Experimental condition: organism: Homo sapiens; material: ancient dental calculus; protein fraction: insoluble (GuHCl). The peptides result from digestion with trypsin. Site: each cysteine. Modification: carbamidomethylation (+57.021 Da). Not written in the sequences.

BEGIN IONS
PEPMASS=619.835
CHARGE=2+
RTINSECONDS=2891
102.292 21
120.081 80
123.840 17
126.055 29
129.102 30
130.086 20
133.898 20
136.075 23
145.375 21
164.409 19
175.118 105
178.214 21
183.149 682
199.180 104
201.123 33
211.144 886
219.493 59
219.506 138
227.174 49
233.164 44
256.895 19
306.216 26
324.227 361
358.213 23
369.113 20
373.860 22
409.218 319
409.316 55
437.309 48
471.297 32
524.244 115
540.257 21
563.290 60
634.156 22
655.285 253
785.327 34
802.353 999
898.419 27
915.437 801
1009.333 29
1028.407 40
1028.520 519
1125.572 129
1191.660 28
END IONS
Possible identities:
#1 LPLIFMDSFR	99%
Modifications: none | Calculated monoisotopic mass: 1237.6529 Da | Intensity explained: 88% | Bonds covered: 8 of 9 | Cleavage: one end was not made by the enzyme
Ions assigned:
* 120.081 = imm F
* 175.118 = y(1)+
* 183.149 = a(2)+
* 199.180 = int LI-CO
* 211.144 = b(2)+
* 227.174 = int LI
* 306.216 = b(3)-H2O+
* 324.227 = b(3)+
* 409.218 = y(3)+
* 409.316 = a(4)+
* 437.309 = b(4)+
* 471.297 = int PLIF
* 524.244 = y(4)+
* 563.290 = y(9)++
* 655.285 = y(5)+
* 785.327 = y(6)-NH3+
* 802.353 = y(6)+
* 915.437 = y(7)+
* 1028.520 = y(8)+
* 1125.572 = y(9)+